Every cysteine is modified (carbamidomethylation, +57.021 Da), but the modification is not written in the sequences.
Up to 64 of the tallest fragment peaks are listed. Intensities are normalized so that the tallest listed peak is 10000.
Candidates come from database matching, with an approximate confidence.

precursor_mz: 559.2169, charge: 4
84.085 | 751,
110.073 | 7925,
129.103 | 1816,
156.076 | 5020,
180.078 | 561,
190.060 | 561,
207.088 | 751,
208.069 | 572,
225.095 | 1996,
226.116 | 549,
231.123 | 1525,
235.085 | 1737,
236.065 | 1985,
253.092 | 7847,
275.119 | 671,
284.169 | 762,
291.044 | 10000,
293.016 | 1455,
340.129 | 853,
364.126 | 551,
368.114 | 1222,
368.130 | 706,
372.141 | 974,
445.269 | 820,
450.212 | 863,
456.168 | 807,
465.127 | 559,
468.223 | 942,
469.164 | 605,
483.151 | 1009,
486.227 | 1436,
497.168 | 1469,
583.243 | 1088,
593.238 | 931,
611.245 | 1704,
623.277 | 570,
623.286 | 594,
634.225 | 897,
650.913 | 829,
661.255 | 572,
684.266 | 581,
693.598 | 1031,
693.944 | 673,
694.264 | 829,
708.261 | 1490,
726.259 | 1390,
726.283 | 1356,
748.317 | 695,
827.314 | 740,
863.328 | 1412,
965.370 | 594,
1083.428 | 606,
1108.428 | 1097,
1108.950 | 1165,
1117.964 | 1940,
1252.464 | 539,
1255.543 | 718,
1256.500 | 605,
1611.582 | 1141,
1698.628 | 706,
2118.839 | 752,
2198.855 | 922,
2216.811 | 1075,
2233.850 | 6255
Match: DHDDKDHDHHDEDHSDKH (secure, 99%)
Molecular formula: C88H120N32O38
Precursor mass error: -2.5 ppm
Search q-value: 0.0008
Order taken from the database: E12-D13, S15-D16
Peak annotations:
- 156.08: y1 +H
- 284.17: y2 +K
- 486.23: y4 +SD
- 623.29: y5 +H
- 1256.50: y10
- 661.26: y16+++
- 2118.84: y17 +H
- 253.09: b2 +DH
- 368.11: b3 +D
- 483.15: b4 +D
- 611.25: b5 +K
- 726.26: b6 +D
- 863.33: b7 +H
- 1252.46: b10 +DHH
- 684.27: b11++ +D
- 1611.58: b13 +ED
- 650.91: b16+++ +HSD
- 693.60: b17+++ +K
- 468.22: y4-H2O
- 965.37: y8-NH3
- 235.09: b2-H2O
- 593.24: b5-H2O
- 708.26: b6-H2O
- 225.10: a2
- 340.13: a3
- 583.24: a5
- 2233.85: parent
- 469.16: internal-EDHS
- 110.07: imm(H)

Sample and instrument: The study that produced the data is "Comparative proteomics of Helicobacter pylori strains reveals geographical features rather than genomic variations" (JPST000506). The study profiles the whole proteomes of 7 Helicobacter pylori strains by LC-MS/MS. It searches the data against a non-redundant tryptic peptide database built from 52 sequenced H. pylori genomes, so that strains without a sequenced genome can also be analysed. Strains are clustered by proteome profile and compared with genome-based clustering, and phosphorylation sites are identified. Sample details: organism: Helicobacter pylori. The protease used was trypsin.